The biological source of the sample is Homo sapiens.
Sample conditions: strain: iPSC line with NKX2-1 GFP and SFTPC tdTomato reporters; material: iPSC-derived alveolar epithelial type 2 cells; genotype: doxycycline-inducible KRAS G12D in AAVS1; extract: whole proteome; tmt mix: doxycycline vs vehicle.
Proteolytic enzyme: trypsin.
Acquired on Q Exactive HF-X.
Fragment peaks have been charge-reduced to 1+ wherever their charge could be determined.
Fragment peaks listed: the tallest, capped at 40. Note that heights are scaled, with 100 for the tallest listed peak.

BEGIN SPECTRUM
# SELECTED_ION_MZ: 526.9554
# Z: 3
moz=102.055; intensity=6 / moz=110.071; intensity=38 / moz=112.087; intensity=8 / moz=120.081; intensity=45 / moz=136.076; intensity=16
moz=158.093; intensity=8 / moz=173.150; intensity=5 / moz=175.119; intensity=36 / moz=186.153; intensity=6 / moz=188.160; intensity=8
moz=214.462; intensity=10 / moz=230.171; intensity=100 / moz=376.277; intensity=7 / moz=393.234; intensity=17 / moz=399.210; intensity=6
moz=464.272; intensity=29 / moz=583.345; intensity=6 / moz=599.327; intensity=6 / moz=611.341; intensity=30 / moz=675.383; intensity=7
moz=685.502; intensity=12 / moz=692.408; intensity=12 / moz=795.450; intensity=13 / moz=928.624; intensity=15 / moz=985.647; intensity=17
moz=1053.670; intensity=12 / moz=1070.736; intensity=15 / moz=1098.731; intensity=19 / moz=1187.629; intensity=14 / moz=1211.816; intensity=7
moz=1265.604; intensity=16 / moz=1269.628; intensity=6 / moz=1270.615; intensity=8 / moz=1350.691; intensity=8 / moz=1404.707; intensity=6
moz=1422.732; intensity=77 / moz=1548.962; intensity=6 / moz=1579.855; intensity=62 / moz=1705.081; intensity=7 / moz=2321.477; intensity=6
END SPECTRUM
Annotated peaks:
m/z 175.119: y1 +R
m/z 692.408: y3 +C(+57.02)K(+229.16)
m/z 393.234: b1 +(+229.16)-Y
m/z 464.272: b2 +A
m/z 611.341: b3 +F
m/z 158.093: y1-NH3
m/z 675.383: y3-NH3
m/z 583.345: a3
m/z 102.055: imm E
m/z 112.087: imm R-NH3
m/z 120.081: imm F
m/z 136.076: imm Y
m/z 230.171: cleaved tag
Proposed peptides:
1. (+229.16)-YAFFEC(+57.02)K(+229.16)R, probability 99%
Modified residues: a TMT 6/10/11-plex tag on the N-terminus, carbamidomethylation on C6 and a TMT 6/10/11-plex tag on K7
Formula: C68[13C]8H113N15[15N]2O17S
Calculated mass: 1577.8430 Da
Precursor error: +0.9 ppm
Share of listed intensity explained: 44%
Bond coverage: 5 of 7
Species: Homo sapiens
Observed mass: 1577.844 Da